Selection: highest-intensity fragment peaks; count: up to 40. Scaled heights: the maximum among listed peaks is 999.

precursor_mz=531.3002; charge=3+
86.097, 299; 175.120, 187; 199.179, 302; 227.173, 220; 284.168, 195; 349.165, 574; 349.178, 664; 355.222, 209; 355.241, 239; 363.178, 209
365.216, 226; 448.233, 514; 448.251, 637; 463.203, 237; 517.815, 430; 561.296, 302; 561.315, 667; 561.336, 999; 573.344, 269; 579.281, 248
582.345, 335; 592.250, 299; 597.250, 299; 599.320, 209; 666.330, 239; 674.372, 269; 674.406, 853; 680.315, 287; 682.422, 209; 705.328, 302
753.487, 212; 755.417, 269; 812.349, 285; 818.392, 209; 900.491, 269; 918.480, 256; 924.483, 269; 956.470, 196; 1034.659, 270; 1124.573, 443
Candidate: ILQIAESYLIVSDK
Probability correct: 0.99
Modified residues: none
Elemental formula: C73H122N16O23
Explained intensity: 41%
Backbone bonds with an ion: 9 of 13
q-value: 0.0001
Organism: Homo sapiens
Stretches of unproven order: A5-E6, S12-K14
Annotation:
* 86.097 = immonium L/I
* 199.179 = a2
* 227.173 = b2
* 349.178 = y3
* 355.241 = b3
* 448.233 = y4
* 561.315 = y5
* 674.372 = y12-H2O(2+)
* 674.406 = y6
* 755.417 = b7
* 900.491 = b8-H2O
* 918.480 = b8
* 924.483 = y8
* 1124.573 = y10

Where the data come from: Organism of origin: Homo sapiens. Shotgun proteome profiling of a human induced pluripotent stem cell line using a long monolithic silica C18 column without prefractionation. Replicate injections were measured to build a protein database; no experimental comparison is designed. Sample conditions: material: induced pluripotent stem cells; strain: 32R1-P32. Proteins were subjected to digestion with trypsin. The spectra were recorded on TripleTOF 5600.